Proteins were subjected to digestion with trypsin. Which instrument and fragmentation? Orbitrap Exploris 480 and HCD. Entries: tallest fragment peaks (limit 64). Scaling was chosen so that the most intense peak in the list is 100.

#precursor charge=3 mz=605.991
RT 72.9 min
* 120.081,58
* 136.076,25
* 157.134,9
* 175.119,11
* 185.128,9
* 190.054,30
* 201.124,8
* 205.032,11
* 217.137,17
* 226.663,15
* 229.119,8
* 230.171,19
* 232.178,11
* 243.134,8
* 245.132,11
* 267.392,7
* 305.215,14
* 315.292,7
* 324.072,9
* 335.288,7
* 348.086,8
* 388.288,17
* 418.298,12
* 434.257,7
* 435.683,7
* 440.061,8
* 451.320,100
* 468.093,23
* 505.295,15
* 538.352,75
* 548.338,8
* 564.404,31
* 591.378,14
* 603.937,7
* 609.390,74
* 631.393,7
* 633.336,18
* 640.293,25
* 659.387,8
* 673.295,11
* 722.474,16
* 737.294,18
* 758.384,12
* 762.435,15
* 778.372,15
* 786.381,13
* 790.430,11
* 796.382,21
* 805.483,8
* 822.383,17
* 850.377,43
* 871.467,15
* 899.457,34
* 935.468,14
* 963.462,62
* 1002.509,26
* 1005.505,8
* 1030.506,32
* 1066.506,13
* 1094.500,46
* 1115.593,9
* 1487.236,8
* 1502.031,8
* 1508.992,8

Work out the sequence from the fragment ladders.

With m/z 605.991 and charge 3+, the precursor has a neutral mass of 1814.951 Da.

y-ion ladder, read starting at the C-terminus, from H2O plus a proton (19.018):
y1 451.320: +432.302 = K(+304.21)
y2 538.352: +87.032 = S
y3 609.390: +71.038 = A
y4 722.474: +113.084 = L/I
Spacing between the final y ion and MH+: 1093.48 = a gap that this step does not resolve

Stepping through the b ions from the N-terminus, beginning from a proton (1.007):
b1 190.054: +189.047 = M(+15.99) with the terminal +42.01
b? 737.294: +547.240 = a gap that this step does not resolve
b? 850.377: +113.083 = L/I
b? 963.462: +113.085 = L/I
b? 1094.500: +131.038 = M

That gives [+42.0106]-M[+15.9949][547.240]LLMLASK[+304.2071]; these steps do not settle the rest. L = Leu or Ile.

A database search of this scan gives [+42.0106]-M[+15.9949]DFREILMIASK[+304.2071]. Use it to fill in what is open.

- DFRE: calculated 547.239, observed 547.240
The peptide's calculated mass is 1814.960 Da.

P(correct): 0.99
Assigned peaks: 451.32 -> y1 | 538.35 -> y2 | 609.39 -> y3 | 722.47 -> y4 | 190.05 -> b1 | 737.29 -> b5 | 850.38 -> b6 | 963.46 -> b7 | 1094.50 -> b8 | 591.38 -> y3-H2O | 673.30 -> b5-CH4SO | 786.38 -> b6-CH4SO | 899.46 -> b7-CH4SO | 1030.51 -> b8-CH4SO | 822.38 -> a6 | 935.47 -> a7 | 1066.51 -> a8 | 157.13 -> internal IA-CO | 185.13 -> internal IA | 217.14 -> internal LM-CO | 243.13 -> internal EI | 245.13 -> internal LM | 120.08 -> immonium F | 305.22 -> intact tag